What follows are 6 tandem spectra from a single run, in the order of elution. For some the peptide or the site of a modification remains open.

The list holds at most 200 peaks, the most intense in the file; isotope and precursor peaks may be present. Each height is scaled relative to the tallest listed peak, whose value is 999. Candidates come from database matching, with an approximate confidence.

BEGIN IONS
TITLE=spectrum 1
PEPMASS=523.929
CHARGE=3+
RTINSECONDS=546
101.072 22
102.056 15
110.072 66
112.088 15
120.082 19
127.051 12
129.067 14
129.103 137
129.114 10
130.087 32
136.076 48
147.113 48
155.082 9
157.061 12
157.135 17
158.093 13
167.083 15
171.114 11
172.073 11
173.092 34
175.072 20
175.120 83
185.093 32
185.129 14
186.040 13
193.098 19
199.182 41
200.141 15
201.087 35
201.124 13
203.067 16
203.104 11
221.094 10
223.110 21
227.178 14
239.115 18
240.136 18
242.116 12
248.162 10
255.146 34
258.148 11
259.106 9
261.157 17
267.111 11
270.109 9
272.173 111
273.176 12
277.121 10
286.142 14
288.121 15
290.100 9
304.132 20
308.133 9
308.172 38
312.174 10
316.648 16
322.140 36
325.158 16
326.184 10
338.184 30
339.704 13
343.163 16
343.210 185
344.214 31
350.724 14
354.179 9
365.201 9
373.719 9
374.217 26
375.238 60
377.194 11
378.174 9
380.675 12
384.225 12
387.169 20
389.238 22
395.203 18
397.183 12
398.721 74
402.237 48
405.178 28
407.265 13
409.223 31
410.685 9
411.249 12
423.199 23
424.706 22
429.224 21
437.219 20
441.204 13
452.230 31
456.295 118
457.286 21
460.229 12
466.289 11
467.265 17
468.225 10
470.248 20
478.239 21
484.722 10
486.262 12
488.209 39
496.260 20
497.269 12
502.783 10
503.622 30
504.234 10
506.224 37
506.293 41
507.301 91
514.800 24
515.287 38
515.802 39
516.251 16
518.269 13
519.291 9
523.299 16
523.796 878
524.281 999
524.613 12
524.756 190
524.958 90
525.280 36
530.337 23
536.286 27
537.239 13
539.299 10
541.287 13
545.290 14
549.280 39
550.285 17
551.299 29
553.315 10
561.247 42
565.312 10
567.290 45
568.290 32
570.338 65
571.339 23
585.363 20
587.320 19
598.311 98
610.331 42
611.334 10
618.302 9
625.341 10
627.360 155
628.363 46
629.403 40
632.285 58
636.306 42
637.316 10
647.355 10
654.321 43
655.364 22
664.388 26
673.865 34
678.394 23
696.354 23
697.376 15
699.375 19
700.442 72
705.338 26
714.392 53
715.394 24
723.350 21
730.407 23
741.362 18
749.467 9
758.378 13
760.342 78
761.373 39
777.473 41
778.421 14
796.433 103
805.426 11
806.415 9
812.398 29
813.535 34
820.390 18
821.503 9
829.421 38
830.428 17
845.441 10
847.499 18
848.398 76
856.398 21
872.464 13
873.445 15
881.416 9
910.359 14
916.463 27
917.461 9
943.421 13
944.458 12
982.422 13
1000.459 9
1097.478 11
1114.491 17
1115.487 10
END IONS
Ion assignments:
110.072 → Imm-H
112.088 → Imm-R-NH3
129.114 → Imm-R
158.093 → y1-NH3
171.114 → b2
175.120 → y1
255.146 → y2-NH3
259.106 → SGN internal
272.173 → y2
273.176 → y2 isotope
290.100 → SSN(deam) internal
308.172 → b3
326.184 → y3-NH3
343.210 → y3
344.214 → y3 isotope
397.183 → AHTS internal
409.223 → b4
456.295 → y4
478.239 → b5-H2O
496.260 → b5
539.299 → a6
549.280 → b6-H2O
550.285 → b6-H2O isotope
553.315 → y5-NH3
567.290 → b6
568.290 → b6 isotope
570.338 → y5
571.339 → y5 isotope
610.331 → y6-NH3
611.334 → y6-NH3 isotope
627.360 → y6
628.363 → y6 isotope
636.306 → b7-H2O
654.321 → b7
697.376 → y7-NH3
714.392 → y7
715.394 → y7 isotope
723.350 → b8-H2O
741.362 → b8
812.398 → y8-NH3
829.421 → y8
830.428 → y8 isotope
916.463 → y9
917.461 → y9 isotope
943.421 → b10
982.422 → b11-H2O
1114.491 → b12
1115.487 → b12 isotope
Proposed sequence: VAHTSASSN(deam)SGNLAPR
Certainty: 99%
Next best: nothing close
Backbone bonds with an ion: 14 of 15
Protein's organism: Nitratidesulfovibrio vulgaris
Neutral mass: 1568.765 Da
Residues the ladder does not order: V1-A2

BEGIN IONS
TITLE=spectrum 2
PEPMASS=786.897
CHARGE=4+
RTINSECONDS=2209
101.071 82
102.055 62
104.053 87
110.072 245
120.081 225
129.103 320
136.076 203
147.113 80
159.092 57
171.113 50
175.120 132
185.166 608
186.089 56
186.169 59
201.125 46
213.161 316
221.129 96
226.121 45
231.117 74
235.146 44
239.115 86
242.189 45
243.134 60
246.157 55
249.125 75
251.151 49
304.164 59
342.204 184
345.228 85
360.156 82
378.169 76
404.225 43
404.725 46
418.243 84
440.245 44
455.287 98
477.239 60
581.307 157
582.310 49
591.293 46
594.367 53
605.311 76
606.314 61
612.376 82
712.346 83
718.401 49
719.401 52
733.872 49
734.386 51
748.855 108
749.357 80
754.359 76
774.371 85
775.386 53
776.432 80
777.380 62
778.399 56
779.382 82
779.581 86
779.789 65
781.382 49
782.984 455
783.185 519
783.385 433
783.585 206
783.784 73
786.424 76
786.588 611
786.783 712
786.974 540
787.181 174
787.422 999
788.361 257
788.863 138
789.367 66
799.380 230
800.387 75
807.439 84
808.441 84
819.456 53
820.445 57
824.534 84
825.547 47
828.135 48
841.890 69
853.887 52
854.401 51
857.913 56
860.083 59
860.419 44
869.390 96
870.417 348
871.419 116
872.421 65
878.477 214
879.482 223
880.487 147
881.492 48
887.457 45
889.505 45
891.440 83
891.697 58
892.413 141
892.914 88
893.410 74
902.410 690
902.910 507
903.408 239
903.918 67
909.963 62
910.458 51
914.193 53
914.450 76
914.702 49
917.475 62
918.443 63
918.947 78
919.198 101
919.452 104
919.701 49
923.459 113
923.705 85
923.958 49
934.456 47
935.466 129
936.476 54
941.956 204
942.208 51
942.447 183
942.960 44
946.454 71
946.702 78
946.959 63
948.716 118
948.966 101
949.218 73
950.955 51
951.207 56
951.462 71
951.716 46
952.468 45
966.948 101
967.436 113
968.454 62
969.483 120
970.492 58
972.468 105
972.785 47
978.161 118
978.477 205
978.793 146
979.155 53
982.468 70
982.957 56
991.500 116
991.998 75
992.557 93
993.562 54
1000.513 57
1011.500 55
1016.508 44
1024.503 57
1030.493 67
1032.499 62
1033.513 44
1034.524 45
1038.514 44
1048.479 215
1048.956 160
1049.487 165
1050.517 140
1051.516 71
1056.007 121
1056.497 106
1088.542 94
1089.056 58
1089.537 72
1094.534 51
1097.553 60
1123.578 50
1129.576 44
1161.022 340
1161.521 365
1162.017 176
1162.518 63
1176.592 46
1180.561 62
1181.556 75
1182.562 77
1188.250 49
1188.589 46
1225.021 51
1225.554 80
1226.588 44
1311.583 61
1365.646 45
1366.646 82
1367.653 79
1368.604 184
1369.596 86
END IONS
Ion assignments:
101.071 → Imm-Q
102.055 → Imm-E
104.053 → Imm-M
136.076 → Imm-Y
175.120 → y1
185.166 → a2
186.169 → a2 isotope
213.161 → b2
342.204 → b3
418.243 → y4
455.287 → b4
581.307 → y5
582.310 → y5 isotope
712.346 → y6
799.380 → y7
800.387 → y7 isotope
824.534 → b7
853.887 → y15++
870.417 → y8
871.419 → y8 isotope
872.421 → y8 2nd isotope
902.410 → y16++
902.910 → y16++ isotope
903.408 → y16++ 2nd isotope
969.483 → y9
970.492 → y9 isotope
1024.503 → b17++
1088.542 → b18++
1097.553 → y10
1161.022 → y20++
1161.521 → y20++ isotope
1162.017 → y20++ 2nd isotope
1162.518 → y20++ 3rd isotope
1226.588 → y11
Proposed sequence: LVELLKQPQYEPMPTEEQVASMYAATR, carrying a sodium ion in place of a proton (+21.982 Da) at an undetermined site
Certainty: 90%
Next best: nothing close
Protein's organism: Nitratidesulfovibrio vulgaris
Neutral mass: 3143.559 Da

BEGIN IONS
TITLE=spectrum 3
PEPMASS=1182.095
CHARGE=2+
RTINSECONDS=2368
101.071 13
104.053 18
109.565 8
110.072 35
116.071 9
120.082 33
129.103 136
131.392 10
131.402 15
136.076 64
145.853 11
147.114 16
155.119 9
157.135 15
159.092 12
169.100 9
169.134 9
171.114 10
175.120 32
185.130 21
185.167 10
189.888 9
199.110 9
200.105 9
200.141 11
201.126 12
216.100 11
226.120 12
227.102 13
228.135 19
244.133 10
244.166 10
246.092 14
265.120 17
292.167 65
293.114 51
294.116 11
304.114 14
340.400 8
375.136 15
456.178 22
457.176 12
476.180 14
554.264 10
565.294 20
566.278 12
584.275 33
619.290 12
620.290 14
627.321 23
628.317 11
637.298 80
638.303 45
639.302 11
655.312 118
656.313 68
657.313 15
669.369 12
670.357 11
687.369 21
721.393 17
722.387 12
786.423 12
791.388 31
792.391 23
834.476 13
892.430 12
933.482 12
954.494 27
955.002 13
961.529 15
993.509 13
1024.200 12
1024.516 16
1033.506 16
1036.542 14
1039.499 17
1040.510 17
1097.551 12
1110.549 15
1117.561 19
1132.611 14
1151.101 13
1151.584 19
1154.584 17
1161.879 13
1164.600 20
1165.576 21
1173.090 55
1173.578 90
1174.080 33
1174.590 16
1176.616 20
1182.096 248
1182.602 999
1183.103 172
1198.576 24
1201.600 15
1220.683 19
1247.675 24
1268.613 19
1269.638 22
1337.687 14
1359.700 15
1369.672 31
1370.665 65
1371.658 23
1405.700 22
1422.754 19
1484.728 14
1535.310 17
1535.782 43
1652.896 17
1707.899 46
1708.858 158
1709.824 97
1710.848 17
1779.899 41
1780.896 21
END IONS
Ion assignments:
120.082 → Imm-F
136.076 → Imm-Y
159.092 → Imm-W
175.120 → y1
265.120 → a2
293.114 → b2
294.116 → b2 isotope
456.178 → b3
565.294 → y4
584.275 → b4
627.321 → b11++
637.298 → b5-H2O
638.303 → b5-H2O isotope
639.302 → b5-H2O 2nd isotope
655.312 → b5
656.313 → b5 isotope
657.313 → b5 2nd isotope
791.388 → y6
792.391 → y6 isotope
892.430 → y7
954.494 → y17++
955.002 → y17++ isotope
1039.499 → y8
1040.510 → y8 isotope
1110.549 → y9
1117.561 → y19++
1173.090 → precursor-H2O++
1173.578 → precursor-NH3++
1174.080 → precursor-NH3++ isotope
1174.590 → precursor-NH3++ 2nd isotope
1268.613 → y11
1369.672 → y12
1708.858 → y15
1779.899 → y16
1780.896 → y16 isotope
Proposed sequence: EYYKAPQ(deam)ITASAFTPEGWFR
Certainty: 80%
Next best: EYYKAPQITASAFTPEGWFR as its M+1 isotope, 10%
Protein's organism: Nitratidesulfovibrio vulgaris
Neutral mass: 2362.175 Da

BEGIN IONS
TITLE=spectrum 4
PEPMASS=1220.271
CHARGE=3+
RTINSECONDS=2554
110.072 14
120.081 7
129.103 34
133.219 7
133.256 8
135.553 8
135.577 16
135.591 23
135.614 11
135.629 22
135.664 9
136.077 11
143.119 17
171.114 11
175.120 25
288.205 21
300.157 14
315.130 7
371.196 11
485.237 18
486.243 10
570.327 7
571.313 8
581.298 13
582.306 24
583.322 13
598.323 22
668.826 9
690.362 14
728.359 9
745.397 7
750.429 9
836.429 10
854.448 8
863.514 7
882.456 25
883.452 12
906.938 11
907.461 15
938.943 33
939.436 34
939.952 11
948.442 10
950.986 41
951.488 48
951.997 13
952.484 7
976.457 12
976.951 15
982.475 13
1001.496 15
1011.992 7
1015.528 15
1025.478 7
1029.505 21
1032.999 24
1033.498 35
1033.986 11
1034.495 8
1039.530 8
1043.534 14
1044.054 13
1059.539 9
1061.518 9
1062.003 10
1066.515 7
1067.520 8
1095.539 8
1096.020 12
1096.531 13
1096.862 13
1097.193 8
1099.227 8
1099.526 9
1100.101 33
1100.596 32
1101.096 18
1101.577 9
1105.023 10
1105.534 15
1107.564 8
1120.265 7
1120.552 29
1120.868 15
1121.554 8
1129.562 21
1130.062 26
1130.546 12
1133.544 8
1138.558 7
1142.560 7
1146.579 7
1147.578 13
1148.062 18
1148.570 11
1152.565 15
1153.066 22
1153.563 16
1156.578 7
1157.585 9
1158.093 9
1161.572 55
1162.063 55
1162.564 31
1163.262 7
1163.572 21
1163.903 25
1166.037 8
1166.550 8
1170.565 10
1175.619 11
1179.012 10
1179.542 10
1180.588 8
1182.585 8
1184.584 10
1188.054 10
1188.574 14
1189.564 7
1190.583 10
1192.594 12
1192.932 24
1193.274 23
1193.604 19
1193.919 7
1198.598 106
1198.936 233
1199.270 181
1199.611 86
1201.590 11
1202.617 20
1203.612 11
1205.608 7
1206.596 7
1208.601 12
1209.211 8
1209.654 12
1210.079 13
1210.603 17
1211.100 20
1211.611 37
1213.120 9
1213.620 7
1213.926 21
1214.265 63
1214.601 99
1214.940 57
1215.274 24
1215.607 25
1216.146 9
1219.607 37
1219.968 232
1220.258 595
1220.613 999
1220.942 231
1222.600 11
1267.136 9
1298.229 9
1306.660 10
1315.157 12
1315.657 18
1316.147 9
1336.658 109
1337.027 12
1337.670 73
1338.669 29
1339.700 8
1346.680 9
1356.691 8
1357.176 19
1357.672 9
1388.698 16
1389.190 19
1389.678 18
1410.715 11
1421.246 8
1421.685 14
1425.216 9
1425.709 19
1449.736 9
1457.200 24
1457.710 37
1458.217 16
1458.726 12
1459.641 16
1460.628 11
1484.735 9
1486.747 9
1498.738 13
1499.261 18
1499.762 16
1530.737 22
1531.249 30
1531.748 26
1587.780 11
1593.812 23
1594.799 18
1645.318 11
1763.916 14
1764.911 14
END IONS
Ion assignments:
110.072 → Imm-H
120.081 → Imm-F
136.077 → Imm-Y
143.119 → a2
171.114 → b2
175.120 → y1
288.205 → y2
300.157 → b3
315.130 → EAN internal
371.196 → b4
485.237 → b5
486.243 → b5 isotope
570.327 → a6
581.298 → b6-NH3
582.306 → b6-NH3 isotope
598.323 → b6
668.826 → y12++
690.362 → y6
728.359 → b7-NH3
745.397 → b7
882.456 → b8
883.452 → b8 isotope
938.943 → b17-H2O++
939.436 → b17-H2O++ isotope
950.986 → y18++
951.488 → y18++ isotope
951.997 → y18++ 2nd isotope
976.457 → b18++
976.951 → b18++ isotope
982.475 → y8
1001.496 → a9
1029.505 → b9
1032.999 → b19++
1033.498 → b19++ isotope
1043.534 → y20++
1061.518 → b20++
1095.539 → y9
1096.020 → b21-H2O++
1100.101 → y21++
1100.596 → y21++ isotope
1101.096 → y21++ 2nd isotope
1105.023 → b21++
1105.534 → b21++ isotope
1152.565 → b22-H2O++
1153.066 → b22-H2O++ isotope
1153.563 → b22-H2O++ 2nd isotope
1157.585 → y22++
1158.093 → y22++ isotope
1161.572 → b22++
1182.585 → y10
1198.598 → precursor-CH4SO+++
1198.936 → precursor-CH4SO+++ isotope
1199.270 → precursor-CH4SO+++ 2nd isotope
1199.611 → precursor-CH4SO+++ 3rd isotope
1201.590 → b23-NH3++
1210.079 → b23++
1213.120 → y23-H2O++
1213.620 → y23-H2O++ isotope
1213.926 → precursor-H2O+++
1214.265 → precursor-NH3+++
1214.601 → precursor-NH3+++ isotope
1214.940 → precursor-NH3+++ 2nd isotope
1215.274 → precursor-NH3+++ 3rd isotope
1222.600 → y11-NH3
1306.660 → y25-NH3++
1315.157 → y25++
1315.657 → y25++ isotope
1316.147 → y25++ 2nd isotope
1336.658 → y12
1337.670 → y12 isotope
1338.669 → y12 2nd isotope
1388.698 → y26++
1389.190 → y26++ isotope
1449.736 → y13
1457.200 → y27++
1457.710 → y27++ isotope
1458.217 → y27++ 2nd isotope
1458.726 → y27++ 3rd isotope
1459.641 → b13
1484.735 → b28++
1498.738 → y28-CH4SO++
1530.737 → y28++
1531.249 → y28++ isotope
1531.748 → y28++ 2nd isotope
1593.812 → y15
1763.916 → y17
1764.911 → y17 isotope
Proposed sequence: AVEANIFHM(ox)GEEDLGKHGIGSLPGSLYEAAMELR as its M+1 isotope
Certainty: 95%
Next best: nothing close
Backbone bonds with an ion: 25 of 33
Protein's organism: Nitratidesulfovibrio vulgaris
Neutral mass: 3657.791 Da (M+1 peak)
Residues the ladder does not order: A1-V2, G10-E12, G15-K16, Y27-E28, A29-E32

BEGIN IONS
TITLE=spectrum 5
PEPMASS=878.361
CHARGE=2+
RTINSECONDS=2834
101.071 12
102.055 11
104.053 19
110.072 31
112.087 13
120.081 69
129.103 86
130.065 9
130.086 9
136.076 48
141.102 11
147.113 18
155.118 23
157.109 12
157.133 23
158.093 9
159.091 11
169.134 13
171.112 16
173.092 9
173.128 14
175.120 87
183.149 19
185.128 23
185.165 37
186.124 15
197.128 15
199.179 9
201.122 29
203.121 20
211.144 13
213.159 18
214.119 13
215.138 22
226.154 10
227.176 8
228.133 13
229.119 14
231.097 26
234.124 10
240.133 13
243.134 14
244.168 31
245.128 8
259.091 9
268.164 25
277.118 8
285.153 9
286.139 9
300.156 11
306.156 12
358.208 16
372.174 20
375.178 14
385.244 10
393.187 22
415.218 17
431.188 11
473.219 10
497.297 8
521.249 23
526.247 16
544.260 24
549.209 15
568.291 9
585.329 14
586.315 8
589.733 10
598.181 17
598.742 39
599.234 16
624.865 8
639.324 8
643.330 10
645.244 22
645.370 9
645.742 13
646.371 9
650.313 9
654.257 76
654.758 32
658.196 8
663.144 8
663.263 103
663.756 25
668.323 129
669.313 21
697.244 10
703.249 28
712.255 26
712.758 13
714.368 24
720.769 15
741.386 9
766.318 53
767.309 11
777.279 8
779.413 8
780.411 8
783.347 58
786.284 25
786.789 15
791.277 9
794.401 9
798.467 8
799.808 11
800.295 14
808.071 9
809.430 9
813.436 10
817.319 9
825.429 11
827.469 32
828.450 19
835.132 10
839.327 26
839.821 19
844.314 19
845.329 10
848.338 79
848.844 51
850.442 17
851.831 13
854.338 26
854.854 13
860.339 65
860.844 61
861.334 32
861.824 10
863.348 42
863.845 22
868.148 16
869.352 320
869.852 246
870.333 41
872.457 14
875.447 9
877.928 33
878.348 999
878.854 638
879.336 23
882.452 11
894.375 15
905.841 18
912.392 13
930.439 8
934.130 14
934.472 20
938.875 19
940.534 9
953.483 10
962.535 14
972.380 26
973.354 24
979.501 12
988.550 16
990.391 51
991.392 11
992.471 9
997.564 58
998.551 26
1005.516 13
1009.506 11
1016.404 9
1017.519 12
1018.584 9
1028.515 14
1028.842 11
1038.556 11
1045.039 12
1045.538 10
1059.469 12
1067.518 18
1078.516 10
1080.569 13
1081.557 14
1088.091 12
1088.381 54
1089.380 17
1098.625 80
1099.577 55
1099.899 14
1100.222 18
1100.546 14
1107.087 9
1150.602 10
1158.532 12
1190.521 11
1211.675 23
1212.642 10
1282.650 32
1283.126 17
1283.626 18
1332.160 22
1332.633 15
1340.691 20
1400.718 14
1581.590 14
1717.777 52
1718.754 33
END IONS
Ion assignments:
101.071 → Imm-Q
102.055 → Imm-E
104.053 → Imm-M
112.087 → Imm-R-NH3
120.081 → Imm-F
157.109 → y1-H2O
157.133 → a2
158.093 → y1-NH3
175.120 → y1
185.128 → b2
306.156 → y2
375.178 → y3-H2O
393.187 → y3
431.188 → b4
521.249 → y4
598.181 → b5
650.313 → y5-H2O
654.257 → y10-H2O++
654.758 → y10-H2O++ isotope
663.263 → y10++
668.323 → y5
697.244 → b6
712.255 → y11-NH3++
712.758 → y11-NH3++ isotope
720.769 → y11++
766.318 → y6-NH3
777.279 → y12-H2O++
783.347 → y6
786.284 → y12++
786.789 → y12++ isotope
844.314 → b7
869.352 → precursor-H2O++
869.852 → precursor-H2O++ isotope
878.348 → precursor++
878.854 → precursor++ isotope
894.375 → y7-H2O
912.392 → y7
973.354 → b8
1059.469 → y8
1088.381 → b9
1089.380 → b9 isotope
1158.532 → y9
1581.590 → b13
Proposed sequence: AIMDEVFEDFQSMR with a calcium ion in place of two protons (+37.947 Da); the site is not settled
Certainty: 90%
Next best: nothing close
Protein's organism: Nitratidesulfovibrio vulgaris
Neutral mass: 1754.707 Da

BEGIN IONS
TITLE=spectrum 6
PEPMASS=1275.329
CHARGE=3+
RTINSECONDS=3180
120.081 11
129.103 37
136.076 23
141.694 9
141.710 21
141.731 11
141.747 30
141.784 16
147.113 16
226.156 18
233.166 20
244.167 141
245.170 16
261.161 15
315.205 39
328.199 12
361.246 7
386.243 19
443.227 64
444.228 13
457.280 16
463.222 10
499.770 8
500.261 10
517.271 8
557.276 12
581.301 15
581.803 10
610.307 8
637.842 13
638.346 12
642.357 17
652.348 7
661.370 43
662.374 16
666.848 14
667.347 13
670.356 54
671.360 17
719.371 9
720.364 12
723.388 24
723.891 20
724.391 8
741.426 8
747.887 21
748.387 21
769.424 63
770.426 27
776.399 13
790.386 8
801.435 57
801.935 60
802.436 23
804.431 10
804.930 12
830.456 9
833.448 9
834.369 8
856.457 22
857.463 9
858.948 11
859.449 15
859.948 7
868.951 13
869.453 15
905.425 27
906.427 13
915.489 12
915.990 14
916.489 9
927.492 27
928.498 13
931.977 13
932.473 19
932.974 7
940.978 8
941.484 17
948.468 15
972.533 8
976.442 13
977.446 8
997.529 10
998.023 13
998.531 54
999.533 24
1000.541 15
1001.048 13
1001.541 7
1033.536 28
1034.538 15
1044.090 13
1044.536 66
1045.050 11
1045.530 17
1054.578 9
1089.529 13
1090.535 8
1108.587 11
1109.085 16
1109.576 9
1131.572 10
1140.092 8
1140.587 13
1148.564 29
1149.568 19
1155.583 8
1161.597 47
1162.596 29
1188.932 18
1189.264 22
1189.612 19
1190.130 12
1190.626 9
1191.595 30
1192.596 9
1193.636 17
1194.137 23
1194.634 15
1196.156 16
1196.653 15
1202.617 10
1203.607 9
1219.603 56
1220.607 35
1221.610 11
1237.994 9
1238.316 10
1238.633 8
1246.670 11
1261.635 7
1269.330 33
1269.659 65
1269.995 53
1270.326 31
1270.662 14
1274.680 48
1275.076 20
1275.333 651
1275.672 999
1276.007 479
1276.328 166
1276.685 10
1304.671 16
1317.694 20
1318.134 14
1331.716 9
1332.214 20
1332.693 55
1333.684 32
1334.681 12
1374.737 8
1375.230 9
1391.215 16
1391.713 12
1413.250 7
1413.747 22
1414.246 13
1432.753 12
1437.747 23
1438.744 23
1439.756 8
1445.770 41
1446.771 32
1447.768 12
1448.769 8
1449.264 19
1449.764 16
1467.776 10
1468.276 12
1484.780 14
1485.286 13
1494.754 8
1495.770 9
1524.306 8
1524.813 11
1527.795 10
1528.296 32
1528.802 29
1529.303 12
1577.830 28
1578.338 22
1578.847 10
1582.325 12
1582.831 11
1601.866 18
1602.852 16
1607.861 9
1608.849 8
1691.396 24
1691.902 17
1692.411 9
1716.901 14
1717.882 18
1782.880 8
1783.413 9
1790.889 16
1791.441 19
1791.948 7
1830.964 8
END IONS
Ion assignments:
120.081 → Imm-F
129.103 → y1-H2O
136.076 → Imm-Y
147.113 → y1
226.156 → y2-H2O
244.167 → y2
245.170 → y2 isotope
315.205 → y3
328.199 → b3
386.243 → y4
443.227 → b4
444.228 → b4 isotope
457.280 → y5
463.222 → YGLE internal
499.770 → b11++
517.271 → y10++
557.276 → b6
581.301 → b12++
581.803 → b12++ isotope
610.307 → y12++
637.842 → b13++
638.346 → b13++ isotope
642.357 → a7
652.348 → b7-H2O
661.370 → y7
662.374 → y7 isotope
666.848 → y13++
667.347 → y13++ isotope
670.356 → b7
671.360 → b7 isotope
719.371 → b14++
723.388 → y14++
723.891 → y14++ isotope
724.391 → y14++ 2nd isotope
741.426 → a8
747.887 → b15++
748.387 → b15++ isotope
769.424 → b8
770.426 → b8 isotope
776.399 → y8
801.435 → y16++
801.935 → y16++ isotope
802.436 → y16++ 2nd isotope
804.431 → b16++
804.930 → b16++ isotope
856.457 → b9
857.463 → b9 isotope
858.948 → y17++
859.449 → y17++ isotope
859.948 → y17++ 2nd isotope
868.951 → b17++
869.453 → b17++ isotope
915.489 → y18++
915.990 → y18++ isotope
916.489 → y18++ 2nd isotope
927.492 → b10
928.498 → b10 isotope
931.977 → b19-H2O++
932.473 → b19-NH3++
932.974 → b19-NH3++ isotope
940.978 → b19++
941.484 → b19++ isotope
997.529 → b20++
998.023 → b20++ isotope
998.531 → b11
999.533 → b11 isotope
1000.541 → b11 2nd isotope
1001.541 → b11 3rd isotope
1033.536 → y10
1034.538 → y10 isotope
1108.587 → y22++
1109.085 → y22++ isotope
1131.572 → b23-NH3++
1140.092 → b23++
1140.587 → b23++ isotope
1148.564 → y11
1149.568 → y11 isotope
1161.597 → b12
1162.596 → b12 isotope
1193.636 → y24++
1194.137 → y24++ isotope
1194.634 → y24++ 2nd isotope
1219.603 → y12
1220.607 → y12 isotope
1221.610 → y12 2nd isotope
1269.330 → precursor-NH3+++
1269.659 → precursor-NH3+++ isotope
1269.995 → precursor-NH3+++ 2nd isotope
1270.326 → precursor-NH3+++ 3rd isotope
1331.716 → y26++
1332.214 → y26++ isotope
1332.693 → y13
1413.250 → y27++
1413.747 → y27++ isotope
1414.246 → y27++ 2nd isotope
1437.747 → b14
1438.744 → b14 isotope
1439.756 → b14 2nd isotope
1445.770 → y14
1446.771 → y14 isotope
1447.768 → y14 2nd isotope
1448.769 → y14 3rd isotope
1494.754 → b15
1495.770 → b15 isotope
1524.306 → b30++
1524.813 → b30++ isotope
1527.795 → y30++
1528.296 → y30++ isotope
1528.802 → y30++ 2nd isotope
1529.303 → y30++ 3rd isotope
1601.866 → y16
1607.861 → b16
1716.901 → y17
Proposed sequence: KAQDGGIVSAAYIYGLESGLLDGVIIADKEDGFAAAPK as its M+1 isotope
Certainty: 90%
Next best: nothing close
Backbone bonds with an ion: 31 of 37
Protein's organism: Methanococcus maripaludis
Neutral mass: 3822.965 Da (M+1 peak)
Residues the ladder does not order: K1-Q3, S18-G19, K29-E30, G32-F33

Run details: Species in the dataset: Nitratidesulfovibrio vulgaris str. Hildenborough and Methanococcus maripaludis S2. enzyme=trypsin. Mass spectrometer: Orbitrap Exploris 480. Fragmentation method: HCD.